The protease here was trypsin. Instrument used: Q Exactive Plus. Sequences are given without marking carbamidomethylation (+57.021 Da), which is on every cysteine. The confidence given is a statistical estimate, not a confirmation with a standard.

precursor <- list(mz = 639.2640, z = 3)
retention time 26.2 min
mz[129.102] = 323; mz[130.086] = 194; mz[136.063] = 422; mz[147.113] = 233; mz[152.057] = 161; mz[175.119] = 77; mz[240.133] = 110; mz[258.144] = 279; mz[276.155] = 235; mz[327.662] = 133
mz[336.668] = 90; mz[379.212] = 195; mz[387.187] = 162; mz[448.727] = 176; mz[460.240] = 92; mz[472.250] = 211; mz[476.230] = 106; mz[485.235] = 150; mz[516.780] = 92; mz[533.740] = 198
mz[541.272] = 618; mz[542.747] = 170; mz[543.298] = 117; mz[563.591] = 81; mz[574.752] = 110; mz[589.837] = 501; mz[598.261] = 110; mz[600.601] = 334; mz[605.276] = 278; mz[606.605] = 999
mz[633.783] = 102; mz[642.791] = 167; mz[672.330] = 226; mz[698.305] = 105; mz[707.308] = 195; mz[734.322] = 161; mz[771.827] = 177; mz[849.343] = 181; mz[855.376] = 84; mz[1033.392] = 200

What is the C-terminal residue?
Residue: lysine (K).

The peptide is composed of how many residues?
Its length is 15 residues.

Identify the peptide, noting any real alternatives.
1) EREKEIS(+79.97)DDEAEEEK: very high, 99%

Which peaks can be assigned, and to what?
129.10 y1-H2O | 130.09 y1-NH3 | 147.11 y1 | 258.14 y2-H2O | 276.16 y2 | 327.66 b5-H2O²⁺ | 336.67 b5²⁺ | 387.19 y3-H2O | 485.24 b8-H3PO4²⁺ | 542.75 b9-H3PO4²⁺ | 605.28 y5 | 606.61 precursor-H3PO4³⁺ | 642.79 b11-H3PO4²⁺ | 672.33 b5 | 707.31 b12-H3PO4²⁺ | 734.32 y6 | 771.83 b13-H3PO4²⁺ | 849.34 y7 | 1033.39 y9-H3PO4

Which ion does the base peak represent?
For m/z 606.605, the assignment is precursor-H3PO4³⁺: the whole peptide after loss of phosphoric acid.

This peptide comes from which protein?
Heat shock protein HSP 90-beta (HSP90AB1, P08238), residues 220 to 234.

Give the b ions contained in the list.
b5.

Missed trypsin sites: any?
Count: 2. Location: after R2 and K4.